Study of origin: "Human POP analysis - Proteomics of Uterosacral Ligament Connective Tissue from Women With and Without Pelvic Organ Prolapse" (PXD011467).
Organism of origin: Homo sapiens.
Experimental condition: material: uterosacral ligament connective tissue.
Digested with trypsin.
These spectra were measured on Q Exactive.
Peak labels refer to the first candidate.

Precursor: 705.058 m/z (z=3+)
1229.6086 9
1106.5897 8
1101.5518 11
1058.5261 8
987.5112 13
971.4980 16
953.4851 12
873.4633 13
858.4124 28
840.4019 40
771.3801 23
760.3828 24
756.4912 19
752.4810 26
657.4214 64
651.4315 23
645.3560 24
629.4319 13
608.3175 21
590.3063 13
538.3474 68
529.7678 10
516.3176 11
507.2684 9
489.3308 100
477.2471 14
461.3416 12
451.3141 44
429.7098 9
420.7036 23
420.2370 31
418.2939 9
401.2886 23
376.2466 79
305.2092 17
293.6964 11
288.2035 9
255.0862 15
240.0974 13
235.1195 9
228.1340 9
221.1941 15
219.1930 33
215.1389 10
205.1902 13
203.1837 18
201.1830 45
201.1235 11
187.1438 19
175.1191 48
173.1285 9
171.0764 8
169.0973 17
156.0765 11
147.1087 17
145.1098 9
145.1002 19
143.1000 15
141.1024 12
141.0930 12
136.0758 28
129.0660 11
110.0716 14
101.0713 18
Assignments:
175.12 y1+ +R
288.20 y2+ +I
401.29 y3+ +L
516.32 y4+ +D
645.36 y5+ +E
760.38 y6+ +D
873.46 y7+ +L
987.51 y8+ +N
1101.55 y9+ +N
1229.61 y10+ +Q
376.25 b1+ +(itraq8)-A
489.33 b2+ +L
657.42 b4+ +PA
756.49 b5+ +V
461.34 a2+
629.43 a4+
101.07 imm. Q
Candidate: (itraq8)-ALPAVQQNNLDEDLIR
Confidence: almost certain
Other contenders: n/a
Chemical formula: C84[13C]7H153N26[15N]O30
Calculated mass: 2112.1482 Da
Organism: Homo sapiens
Looks chimeric with: (itraq8)-DSTYSLSSTLTLSK(itraq8)/3 at m/z 704.39, with y1+ 451.31, b2+ 507.27, y2+ 538.35, b3+ 608.32, y3+ 651.43, y4+ 752.48, b4+ 771.38, b5+ 858.41, b6+ 971.50, b7+ 1058.53